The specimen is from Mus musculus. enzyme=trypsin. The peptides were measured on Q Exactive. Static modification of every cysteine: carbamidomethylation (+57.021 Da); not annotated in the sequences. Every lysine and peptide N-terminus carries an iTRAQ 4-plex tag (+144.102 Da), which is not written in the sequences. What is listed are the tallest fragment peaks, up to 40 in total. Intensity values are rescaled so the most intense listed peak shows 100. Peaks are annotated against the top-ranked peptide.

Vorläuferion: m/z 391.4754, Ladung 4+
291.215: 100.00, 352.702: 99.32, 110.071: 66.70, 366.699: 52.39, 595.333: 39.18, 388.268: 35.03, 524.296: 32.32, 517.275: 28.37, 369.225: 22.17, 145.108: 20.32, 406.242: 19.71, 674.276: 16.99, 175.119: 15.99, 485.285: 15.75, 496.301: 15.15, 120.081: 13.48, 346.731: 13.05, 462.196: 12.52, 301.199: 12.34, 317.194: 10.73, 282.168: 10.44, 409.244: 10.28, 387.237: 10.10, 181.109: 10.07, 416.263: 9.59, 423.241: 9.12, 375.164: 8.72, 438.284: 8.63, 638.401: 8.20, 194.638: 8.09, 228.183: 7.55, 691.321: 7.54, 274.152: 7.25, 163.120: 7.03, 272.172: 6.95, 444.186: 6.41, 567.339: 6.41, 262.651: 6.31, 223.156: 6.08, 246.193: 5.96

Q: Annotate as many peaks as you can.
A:
  110.071 imm. H
  145.108 whole tag
  262.651 b3++
  274.152 b1
  291.215 y1
  366.699 b5++
  369.225 b2-H2O
  387.237 b2
  406.242 y2
  423.241 b6++
  496.301 a3
  517.275 y3-NH3
  524.296 b3
  567.339 a4
  595.333 b4

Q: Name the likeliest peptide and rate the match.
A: ELHAHLLAQDK (99%)

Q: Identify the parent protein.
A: Carnitine O-palmitoyltransferase 2, mitochondrial (Cpt2, P52825), residues 94 to 104.

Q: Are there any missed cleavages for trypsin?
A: No missed cleavages.